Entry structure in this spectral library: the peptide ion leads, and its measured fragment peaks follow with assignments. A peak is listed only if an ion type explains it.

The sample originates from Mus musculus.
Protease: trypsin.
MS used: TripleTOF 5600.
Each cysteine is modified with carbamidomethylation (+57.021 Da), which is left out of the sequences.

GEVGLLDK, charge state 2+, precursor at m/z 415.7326
644.40 (100) <y6>
545.33 (65) <y5>
262.14 (15) <y2>
375.22 (13) <y3>
159.08 (11) <a2>
286.14 (6) <b3>
488.30 (6) <y4>
258.15 (4) <a3>
755.43 (3) <y7-H2O>
245.11 (3) <y2-NH3>
270.18 (2) <internal VGL>
626.38 (2) <y6-H2O>
399.23 (2) <internal EVGL>
438.23 (2) <b5-H2O>
171.11 (2) <internal GL>
343.16 (2) <b4>
147.11 (2) <y1>
229.12 (1) <internal EV>
ID confidence: very strong, 99%

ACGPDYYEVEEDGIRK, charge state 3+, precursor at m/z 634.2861
1669.78 (100) <y14>
717.39 (51) <y6>
846.43 (40) <y7>
1400.68 (37) <y11>
1074.54 (35) <y9>
473.32 (32) <y4>
588.35 (32) <y5>
1612.77 (31) <y13>
1237.59 (29) <y10>
945.50 (29) <y8>
1829.83 (22) <y15>
213.09 (15) <internal PD>
232.07 (15) <b2>
828.42 (12) <y7-H2O>
ID confidence: very strong, 99%

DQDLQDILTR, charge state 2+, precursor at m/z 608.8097
973.54 (100) <y8>
745.42 (99) <y6>
359.12 (71) <b3>
858.50 (71) <y7>
244.09 (53) <b2>
617.35 (47) <y5>
715.29 (35) <b6>
811.36 (23) <b7-NH3>
502.34 (19) <y4>
810.38 (19) <b7-H2O>
955.52 (18) <y8-H2O>
175.12 (18) <y1>
ID confidence: very strong, 99%